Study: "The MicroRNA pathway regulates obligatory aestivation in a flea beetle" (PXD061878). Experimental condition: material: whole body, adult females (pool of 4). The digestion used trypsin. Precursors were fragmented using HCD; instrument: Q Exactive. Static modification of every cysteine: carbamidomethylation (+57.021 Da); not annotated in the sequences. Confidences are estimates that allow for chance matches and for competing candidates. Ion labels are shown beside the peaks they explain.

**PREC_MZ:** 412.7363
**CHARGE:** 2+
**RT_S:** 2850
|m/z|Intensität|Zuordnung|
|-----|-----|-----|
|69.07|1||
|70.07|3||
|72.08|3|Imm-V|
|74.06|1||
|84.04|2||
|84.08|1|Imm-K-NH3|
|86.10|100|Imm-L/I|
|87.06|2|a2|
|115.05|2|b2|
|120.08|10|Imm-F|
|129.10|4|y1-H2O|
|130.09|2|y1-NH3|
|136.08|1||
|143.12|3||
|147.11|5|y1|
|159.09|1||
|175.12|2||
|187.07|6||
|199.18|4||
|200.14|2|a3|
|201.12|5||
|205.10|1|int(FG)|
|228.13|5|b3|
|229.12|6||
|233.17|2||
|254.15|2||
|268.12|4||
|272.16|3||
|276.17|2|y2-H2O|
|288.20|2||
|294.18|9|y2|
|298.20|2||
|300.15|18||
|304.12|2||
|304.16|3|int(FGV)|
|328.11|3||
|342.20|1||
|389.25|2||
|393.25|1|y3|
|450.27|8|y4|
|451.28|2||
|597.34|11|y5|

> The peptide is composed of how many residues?
Residues: 8.

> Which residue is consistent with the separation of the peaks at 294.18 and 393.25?
The interval measures 99.07 and matches valine (V), residue mass 99.07.

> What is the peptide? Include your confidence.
{"GGIFGVFK": 0.99}

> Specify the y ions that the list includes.
y1, y2, y3, y4 and y5.

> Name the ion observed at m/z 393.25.
The annotation at m/z 393.25 is y3, which stands for the last 3 residues (VFK), charge 1+.